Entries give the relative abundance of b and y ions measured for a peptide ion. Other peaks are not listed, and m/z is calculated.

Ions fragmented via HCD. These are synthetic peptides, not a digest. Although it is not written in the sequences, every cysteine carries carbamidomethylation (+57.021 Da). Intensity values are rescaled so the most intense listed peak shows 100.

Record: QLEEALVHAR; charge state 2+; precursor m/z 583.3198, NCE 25
175.119 16 y_1
242.150 37 b_2
246.156 17 y_2
298.187 2 y_5(2+)
333.706 3 y_6(2+)
371.193 14 b_3
383.215 50 y_3
398.227 6 y_7(2+)
462.749 10 y_8(2+)
482.283 47 y_4
500.235 6 b_4
519.291 10 y_9(2+)
571.272 9 b_5
595.367 35 y_5
666.405 38 y_6
684.356 10 b_6
783.425 4 b_7
795.447 36 y_7
924.490 100 y_8
991.521 2 b_9

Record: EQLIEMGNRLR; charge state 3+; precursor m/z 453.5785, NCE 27
175.119 3 y_1
222.656 1 y_3(2+)
258.108 5 b_2
279.677 1 y_4(2+)
288.203 1 y_2
308.188 5 y_5(2+)
371.193 1 b_3
373.708 24 y_6(2+)
438.229 95 y_7(2+)
484.277 1 b_4
494.771 83 y_8(2+)
551.313 100 y_9(2+)
613.319 1 b_5
615.343 3 y_10(2+)
746.409 1 y_6
875.452 1 y_7

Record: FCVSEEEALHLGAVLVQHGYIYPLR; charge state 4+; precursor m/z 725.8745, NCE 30
175.119 14 y_1
308.106 100 b_2
385.256 11 y_3
407.175 6 b_3
509.777 37 y_8(2+)
510.293 17 y_13(3+)
548.319 17 y_4
612.681 15 y_16(3+)
623.341 7 y_10(2+)
661.403 16 y_5
679.883 5 y_11(2+)
717.069 4 y_19(3+)
760.083 6 y_20(3+)
793.446 41 y_14(2+)
803.097 17 y_21(3+)
824.466 18 y_6
832.108 80 y_22(3+)
849.988 30 y_15(2+)
865.131 60 y_23(3+)
881.488 50 y_7
918.518 55 y_16(2+)
975.060 13 y_17(2+)
1010.578 7 y_18(2+)
1018.547 34 y_8
1075.099 5 y_19(2+)
1146.605 19 y_9

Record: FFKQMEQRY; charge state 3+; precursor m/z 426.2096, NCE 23
182.081 4 y_1
233.624 1 y_3(2+)
295.144 5 b_2
298.145 1 y_4(2+)
338.182 3 y_2
341.673 1 b_5(2+)
363.666 3 y_5(2+)
406.194 4 b_6(2+)
423.239 2 b_3
427.695 1 y_6(2+)
466.241 25 y_3
491.742 68 y_7(2+)
548.274 2 b_8(2+)
551.298 7 b_4
565.277 100 y_8(2+)
595.283 17 y_4
682.338 3 b_5
726.324 9 y_5
811.381 1 b_6
854.383 13 y_6

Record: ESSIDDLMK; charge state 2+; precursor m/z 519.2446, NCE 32
147.113 18 y_1
217.082 4 b_2
278.153 21 y_2
304.114 1 b_3
367.691 3 y_6(2+)
391.237 12 y_3
411.207 1 y_7(2+)
454.723 1 y_8(2+)
506.264 17 y_4
621.291 100 y_5
734.375 22 y_6
821.407 28 y_7
908.439 7 y_8

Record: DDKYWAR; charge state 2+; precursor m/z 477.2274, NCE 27
175.119 10 y_1
231.061 4 b_2
246.156 11 y_2
298.153 1 y_4(2+)
359.156 6 b_3
362.200 50 y_5(2+)
419.714 64 y_6(2+)
432.235 55 y_3
522.219 12 b_4
595.299 100 y_4
708.299 1 b_5
723.394 12 y_5
779.336 1 b_6
838.421 1 y_6

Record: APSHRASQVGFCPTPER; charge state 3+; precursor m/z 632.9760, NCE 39
169.097 19 b_2
175.119 76 y_1
401.214 30 y_3
418.212 12 b_8(2+)
496.257 19 b_10(2+)
502.262 12 y_4
599.315 100 y_5
674.819 12 y_12(2+)
707.358 20 b_7
759.345 40 y_6
797.383 13 b_15(2+)
835.417 35 b_8
864.915 13 y_15(2+)
963.435 36 y_8
991.507 20 b_10

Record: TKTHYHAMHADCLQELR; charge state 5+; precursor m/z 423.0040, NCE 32
175.119 76 y_1
230.150 20 b_2
288.203 91 y_2
331.198 2 b_3
369.843 8 b_9(3+)
384.693 11 b_6(2+)
417.246 100 y_3
420.212 2 b_7(2+)
431.865 63 b_11(3+)
468.257 9 b_4
485.208 13 b_12(3+)
545.304 24 y_4
554.261 25 b_9(2+)
589.780 16 b_10(2+)
631.320 7 b_5
647.293 68 b_11(2+)
727.309 17 b_12(2+)
839.416 5 b_7
970.456 8 b_8

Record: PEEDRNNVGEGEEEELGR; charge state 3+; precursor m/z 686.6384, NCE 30
175.119 12 y_1
227.103 39 b_2
232.140 19 y_2
345.224 19 y_3
356.145 7 b_3
428.183 100 b_7(2+)
474.267 24 y_4
477.717 33 b_8(2+)
506.228 11 b_9(2+)
552.744 4 y_10(2+)
570.749 33 b_10(2+)
599.260 14 b_11(2+)
602.278 5 y_11(2+)
603.310 37 y_5
659.299 4 y_12(2+)
663.781 17 b_12(2+)
728.303 9 b_13(2+)
732.352 48 y_6
741.316 5 b_6
792.824 6 b_14(2+)
794.372 21 y_14(2+)
851.885 22 y_15(2+)
855.359 32 b_7
861.395 17 y_7
916.406 70 y_16(2+)
918.416 62 y_8
954.428 17 b_8
980.928 60 y_17(2+)
1011.449 12 b_9
1047.459 12 y_9
1104.480 67 y_10
1140.492 8 b_10
1197.513 5 b_11
1203.549 5 y_11